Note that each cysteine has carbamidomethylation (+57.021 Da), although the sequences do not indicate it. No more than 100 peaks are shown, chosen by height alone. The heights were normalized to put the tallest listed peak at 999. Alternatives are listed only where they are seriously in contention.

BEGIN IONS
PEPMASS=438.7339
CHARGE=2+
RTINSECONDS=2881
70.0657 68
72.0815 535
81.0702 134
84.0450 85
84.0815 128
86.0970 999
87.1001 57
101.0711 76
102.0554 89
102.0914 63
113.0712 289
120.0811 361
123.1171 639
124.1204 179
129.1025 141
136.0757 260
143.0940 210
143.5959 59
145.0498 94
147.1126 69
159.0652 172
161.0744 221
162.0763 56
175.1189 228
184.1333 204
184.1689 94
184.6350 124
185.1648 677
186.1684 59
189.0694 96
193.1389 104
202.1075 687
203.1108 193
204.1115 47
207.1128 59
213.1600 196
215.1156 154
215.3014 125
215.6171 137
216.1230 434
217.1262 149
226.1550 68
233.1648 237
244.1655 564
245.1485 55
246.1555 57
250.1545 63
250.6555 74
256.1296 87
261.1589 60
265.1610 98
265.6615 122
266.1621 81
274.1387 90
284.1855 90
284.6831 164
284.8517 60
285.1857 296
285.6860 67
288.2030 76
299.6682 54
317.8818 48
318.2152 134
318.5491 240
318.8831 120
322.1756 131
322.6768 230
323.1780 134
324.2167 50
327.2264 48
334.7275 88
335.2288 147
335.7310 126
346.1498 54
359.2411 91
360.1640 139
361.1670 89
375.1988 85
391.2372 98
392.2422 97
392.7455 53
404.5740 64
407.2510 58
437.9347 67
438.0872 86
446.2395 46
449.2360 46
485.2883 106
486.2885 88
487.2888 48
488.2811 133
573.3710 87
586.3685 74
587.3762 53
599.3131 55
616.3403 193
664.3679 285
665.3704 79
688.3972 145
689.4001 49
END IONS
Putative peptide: GMDTLLAR
Reliability: 90%
Other contenders: n/a
Theoretical neutral mass: 875.4535 Da
Precursor mass error: -0.3 ppm
Explained intensity: 14%
Cleavages seen: 5 of 7
Protein: fructose-bisphosphate aldolase (FBA1, D7G0N7)
Protein positions: 132-139
Species: Ectocarpus siliculosus
Precursor neutral mass: 875.453 Da
Order not shown by the fragments: G1-M2, T4-L5
Interpreted peaks:
175.1189	y1
246.1555	y2
359.2411	y3
573.3710	y5
688.3972	y6
189.0694	b2
161.0744	a2
86.0970	immonium L/I
87.1001	immonium L/I isotope
162.0763	a2 isotope
689.4001	y6 isotope

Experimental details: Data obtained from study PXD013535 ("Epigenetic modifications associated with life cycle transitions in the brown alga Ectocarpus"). Source species: Ectocarpus siliculosus. The sample was digested using trypsin. Run on Q Exactive HF-X, fragmented with HCD.